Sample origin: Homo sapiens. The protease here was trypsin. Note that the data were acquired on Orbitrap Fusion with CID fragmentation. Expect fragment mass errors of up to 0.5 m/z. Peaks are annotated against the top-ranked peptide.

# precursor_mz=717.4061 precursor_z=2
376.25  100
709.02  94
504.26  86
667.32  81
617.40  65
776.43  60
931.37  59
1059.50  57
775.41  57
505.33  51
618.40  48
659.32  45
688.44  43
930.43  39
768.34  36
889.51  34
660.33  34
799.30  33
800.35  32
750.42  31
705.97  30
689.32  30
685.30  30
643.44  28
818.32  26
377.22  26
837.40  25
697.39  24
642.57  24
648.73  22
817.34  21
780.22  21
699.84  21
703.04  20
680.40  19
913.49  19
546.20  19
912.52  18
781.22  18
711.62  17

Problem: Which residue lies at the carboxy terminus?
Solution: K, that is, lysine.

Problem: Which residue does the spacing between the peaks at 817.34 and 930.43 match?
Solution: The spacing of 113.09 matches leucine or isoleucine (L/I), whose residue mass is 113.08.

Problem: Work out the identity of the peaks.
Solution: 376.25 = y1 +K(+229.16) | 504.26 = y2 +Q | 617.40 = y3 +L | 688.44 = y4 +A | 775.41 = y5 +S | 546.20 = b5 | 659.32 = b6 +L | 817.34 = b8 +SA | 930.43 = b9 +L | 912.52 = b9-H2O | 377.22 = y1 M+1

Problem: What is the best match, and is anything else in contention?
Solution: SSEELLSALQK(+229.16)
Posterior probability: 0.99